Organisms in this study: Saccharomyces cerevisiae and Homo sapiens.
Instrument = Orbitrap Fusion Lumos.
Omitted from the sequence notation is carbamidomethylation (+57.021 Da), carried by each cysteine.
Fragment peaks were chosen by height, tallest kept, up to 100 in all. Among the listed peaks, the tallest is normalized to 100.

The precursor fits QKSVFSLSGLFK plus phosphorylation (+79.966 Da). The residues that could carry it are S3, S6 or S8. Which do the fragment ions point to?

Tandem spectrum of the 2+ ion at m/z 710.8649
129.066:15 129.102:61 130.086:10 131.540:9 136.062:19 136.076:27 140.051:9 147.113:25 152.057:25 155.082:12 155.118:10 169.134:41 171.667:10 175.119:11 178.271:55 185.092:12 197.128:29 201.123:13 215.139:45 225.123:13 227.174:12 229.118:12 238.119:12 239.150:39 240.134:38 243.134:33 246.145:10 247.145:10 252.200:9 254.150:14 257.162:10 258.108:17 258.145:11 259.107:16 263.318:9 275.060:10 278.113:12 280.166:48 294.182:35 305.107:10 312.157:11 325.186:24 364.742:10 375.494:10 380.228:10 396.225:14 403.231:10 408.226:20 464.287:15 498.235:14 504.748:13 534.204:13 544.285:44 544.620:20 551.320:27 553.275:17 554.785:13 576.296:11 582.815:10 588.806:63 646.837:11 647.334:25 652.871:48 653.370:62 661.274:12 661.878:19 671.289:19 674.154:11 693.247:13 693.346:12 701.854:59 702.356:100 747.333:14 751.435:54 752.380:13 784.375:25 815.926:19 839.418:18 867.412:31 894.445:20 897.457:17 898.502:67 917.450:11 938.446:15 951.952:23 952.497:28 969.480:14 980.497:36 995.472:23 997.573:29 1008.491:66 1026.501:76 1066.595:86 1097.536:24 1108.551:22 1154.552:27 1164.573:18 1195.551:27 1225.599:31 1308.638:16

The modification resides on S3; written in full, QKS[Phospho]VFSLSGLFK. The assignment to S3 agrees with y7 at 751.435, y8 at 898.502 and y9 at 997.573, while the assignment to S6 does not. Take y7 at 751.435, y8 at 898.502 and y9 at 997.573: this evidence fits S3 and not S8.

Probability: 99%
What each peak is:
p-NH3++: 702.356
y10-H3PO4: 1066.595
y8: 898.502
y1-H2O: 129.102
p-H2O++: 701.854
y7: 751.435
b2-H2O: 239.150
b2-NH3: 240.134
y2: 294.182
y9: 997.573
y5: 551.320
y1: 147.113
p-H3PO4++: 661.878
y10: 1164.573
y4: 464.287
y11++: 646.837
internal-LSG: 258.145
b2: 257.162
y1-NH3: 130.086